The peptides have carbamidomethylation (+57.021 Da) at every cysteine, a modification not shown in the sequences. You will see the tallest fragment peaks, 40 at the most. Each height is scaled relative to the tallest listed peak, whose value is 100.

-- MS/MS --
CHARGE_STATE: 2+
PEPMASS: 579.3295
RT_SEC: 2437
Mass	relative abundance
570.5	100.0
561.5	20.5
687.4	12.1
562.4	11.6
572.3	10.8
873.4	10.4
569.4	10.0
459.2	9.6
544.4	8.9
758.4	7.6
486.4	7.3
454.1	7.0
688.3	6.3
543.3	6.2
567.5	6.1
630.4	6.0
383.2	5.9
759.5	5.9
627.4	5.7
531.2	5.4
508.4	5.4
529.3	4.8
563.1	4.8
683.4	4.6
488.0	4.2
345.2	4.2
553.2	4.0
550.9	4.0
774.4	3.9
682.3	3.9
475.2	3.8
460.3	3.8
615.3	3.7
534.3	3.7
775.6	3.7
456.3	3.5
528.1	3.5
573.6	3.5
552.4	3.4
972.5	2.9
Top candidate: SVVLESSPALR [near certain]
Modifications: none | Intensity explained: 35% | Backbone bonds with an ion: 3 of 10 | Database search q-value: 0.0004 | Order not shown by the fragments: S1-E5, P8-R11
Identified fragments: prec-H2O++ = 570.5, y5 = 543.3, y6 = 630.4, b6 = 615.3, y4 = 456.3

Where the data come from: The digest was prepared with trypsin. The method of fragmentation was CID. MS2 resolution: low (0.5 m/z tolerance).